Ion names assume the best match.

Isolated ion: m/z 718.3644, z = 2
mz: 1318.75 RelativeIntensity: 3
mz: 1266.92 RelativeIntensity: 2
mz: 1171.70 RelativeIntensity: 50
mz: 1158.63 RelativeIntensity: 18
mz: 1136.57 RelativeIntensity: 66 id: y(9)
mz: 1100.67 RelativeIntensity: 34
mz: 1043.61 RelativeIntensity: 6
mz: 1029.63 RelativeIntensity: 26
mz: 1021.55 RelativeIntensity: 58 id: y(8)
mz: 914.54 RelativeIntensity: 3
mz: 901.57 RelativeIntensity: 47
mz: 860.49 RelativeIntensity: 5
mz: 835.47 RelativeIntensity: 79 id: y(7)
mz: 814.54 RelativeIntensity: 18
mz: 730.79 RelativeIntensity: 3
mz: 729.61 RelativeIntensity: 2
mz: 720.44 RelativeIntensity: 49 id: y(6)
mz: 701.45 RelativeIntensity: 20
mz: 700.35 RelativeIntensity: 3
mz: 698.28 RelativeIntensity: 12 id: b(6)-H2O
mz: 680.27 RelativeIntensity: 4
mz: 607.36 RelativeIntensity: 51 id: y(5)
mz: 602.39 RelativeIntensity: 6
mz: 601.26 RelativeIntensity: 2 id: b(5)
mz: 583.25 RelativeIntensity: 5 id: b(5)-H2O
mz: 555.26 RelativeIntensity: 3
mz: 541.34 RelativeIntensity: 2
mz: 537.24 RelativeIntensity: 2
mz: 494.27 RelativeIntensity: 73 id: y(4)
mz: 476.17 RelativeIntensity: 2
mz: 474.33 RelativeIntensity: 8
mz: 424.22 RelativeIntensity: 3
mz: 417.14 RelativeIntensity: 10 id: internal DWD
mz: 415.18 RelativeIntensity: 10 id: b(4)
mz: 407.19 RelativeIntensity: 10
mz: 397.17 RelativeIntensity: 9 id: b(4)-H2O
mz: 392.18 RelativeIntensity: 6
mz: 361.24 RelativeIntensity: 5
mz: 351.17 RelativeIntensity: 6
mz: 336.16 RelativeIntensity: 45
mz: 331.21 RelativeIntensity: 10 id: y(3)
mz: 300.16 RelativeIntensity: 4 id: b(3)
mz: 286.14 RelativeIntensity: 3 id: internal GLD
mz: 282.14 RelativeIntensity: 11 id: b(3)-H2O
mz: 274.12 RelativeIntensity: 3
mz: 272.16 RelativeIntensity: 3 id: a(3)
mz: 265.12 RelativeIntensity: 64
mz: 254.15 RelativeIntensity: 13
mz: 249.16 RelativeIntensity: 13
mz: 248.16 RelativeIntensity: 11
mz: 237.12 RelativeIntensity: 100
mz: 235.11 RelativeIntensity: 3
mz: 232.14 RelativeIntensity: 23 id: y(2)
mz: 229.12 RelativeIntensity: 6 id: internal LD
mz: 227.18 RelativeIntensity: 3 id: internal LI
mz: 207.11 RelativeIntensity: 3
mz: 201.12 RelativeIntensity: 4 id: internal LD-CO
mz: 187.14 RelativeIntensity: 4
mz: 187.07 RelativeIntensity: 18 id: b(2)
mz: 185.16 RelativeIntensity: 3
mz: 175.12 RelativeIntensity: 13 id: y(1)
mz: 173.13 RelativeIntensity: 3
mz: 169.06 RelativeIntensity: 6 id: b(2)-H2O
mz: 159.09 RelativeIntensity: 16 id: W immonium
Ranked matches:
* EGLDWDLIYVGR (0.99)
Modified residues: none; Intensity explained: 49%; Cleavages seen: 10 of 11; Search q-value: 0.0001; Source protein: Procollagen galactosyltransferase 1 (Colgalt1, Q8K297); Position in protein: 453-464; Taxon: Mus musculus; Neutral mass: 1434.714 Da; Order not shown by the fragments: E1-G2

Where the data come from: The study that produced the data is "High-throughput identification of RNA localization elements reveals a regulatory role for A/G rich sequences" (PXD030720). Species of origin: Mus musculus. The proteins had been digested by trypsin. Mass spectrometer used: Q Exactive HF. These are deconvoluted peaks, so an ion of higher charge, the precursor included, can appear at its 1+ m/z.